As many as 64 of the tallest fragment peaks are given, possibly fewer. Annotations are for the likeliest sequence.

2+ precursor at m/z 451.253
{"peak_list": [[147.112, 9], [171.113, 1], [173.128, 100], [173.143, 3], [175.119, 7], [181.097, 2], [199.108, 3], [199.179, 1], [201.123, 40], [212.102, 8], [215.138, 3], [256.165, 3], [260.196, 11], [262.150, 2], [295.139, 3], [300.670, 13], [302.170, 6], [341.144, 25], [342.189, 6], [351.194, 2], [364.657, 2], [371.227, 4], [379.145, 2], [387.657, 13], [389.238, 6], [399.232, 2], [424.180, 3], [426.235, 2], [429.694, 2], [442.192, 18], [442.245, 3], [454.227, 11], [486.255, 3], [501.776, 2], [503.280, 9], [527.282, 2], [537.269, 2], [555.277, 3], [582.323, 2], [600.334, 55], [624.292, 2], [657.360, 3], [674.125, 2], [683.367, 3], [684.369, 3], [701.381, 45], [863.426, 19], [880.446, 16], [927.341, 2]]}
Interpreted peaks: y1+ = 147.11, y2+ = 260.20, y3+ = 389.24, y4+ = 503.28, y5+ = 600.33, y5++ = 300.67, y6+ = 701.38, y6++ = 351.19, b2+ = 201.12, b3+ = 302.17, y3-H2O+ = 371.23, y4-NH3+ = 486.26, y5-H2O+ = 582.32, y6-H2O+ = 683.37, y6-H2O++ = 342.19, b6-H2O+ = 624.29, a2+ = 173.13, prec-H2O++ = 442.25, internal TP-CO = 171.11, internal TP-H2O = 181.10, internal TP = 199.11, internal PN = 212.10, internal LT = 215.14, internal PNE = 341.14, internal LTPN = 426.24, internal TPNE = 442.19, internal PNEI = 454.23
Top hit: SLTPNEIK
Reliability: confident, 99%
Mods: none | Calculated mass: 900.4916 Da | Explained intensity: 80% | Protein: Microtubule-associated protein 1B (Map1b, P15205) | Species: Rattus norvegicus | Neutral mass: 900.491 Da | Specificity: one end was not made by the enzyme | Order not shown by the fragments: S1-L2

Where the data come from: Taxon: Rattus norvegicus. Peptides were generated by digestion with trypsin. Note that the data were acquired on Q Exactive with HCD fragmentation.